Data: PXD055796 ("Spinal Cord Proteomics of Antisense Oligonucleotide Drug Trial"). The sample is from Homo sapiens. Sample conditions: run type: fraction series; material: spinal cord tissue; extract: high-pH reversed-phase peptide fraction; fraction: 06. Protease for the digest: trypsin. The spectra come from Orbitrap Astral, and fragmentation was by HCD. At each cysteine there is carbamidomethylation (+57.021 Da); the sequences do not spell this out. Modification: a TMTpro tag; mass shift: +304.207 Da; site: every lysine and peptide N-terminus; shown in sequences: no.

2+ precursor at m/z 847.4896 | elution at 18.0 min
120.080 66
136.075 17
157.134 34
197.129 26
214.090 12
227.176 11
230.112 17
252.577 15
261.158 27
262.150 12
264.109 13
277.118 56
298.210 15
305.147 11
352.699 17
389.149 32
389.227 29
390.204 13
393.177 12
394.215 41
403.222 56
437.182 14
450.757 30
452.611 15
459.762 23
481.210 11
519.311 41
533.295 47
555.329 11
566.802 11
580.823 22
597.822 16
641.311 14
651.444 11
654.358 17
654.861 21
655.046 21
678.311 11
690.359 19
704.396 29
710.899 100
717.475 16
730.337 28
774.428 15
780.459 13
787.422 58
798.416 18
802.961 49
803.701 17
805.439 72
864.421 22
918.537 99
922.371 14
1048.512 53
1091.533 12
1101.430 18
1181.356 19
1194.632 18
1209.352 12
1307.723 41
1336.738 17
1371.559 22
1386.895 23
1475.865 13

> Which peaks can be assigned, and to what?
519.31 b2, 704.40 b4, 805.44 b5, 918.54 b6, 1194.63 b8, 1307.72 b9, 787.42 b5-H2O, 390.20 internal LFE, 120.08 immonium F

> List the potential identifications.
VDQGTLFELILAA
Conf.: 0.99

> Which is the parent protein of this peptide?
S-phase kinase-associated protein 1 (SKP1, P63208), residues 95 to 107.

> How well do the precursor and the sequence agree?
With a calculated m/z of 847.4884, the error comes to +1.4 ppm.

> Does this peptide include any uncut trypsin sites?
None present.

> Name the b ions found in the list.
b2, b4, b5, b6, b8 and b9.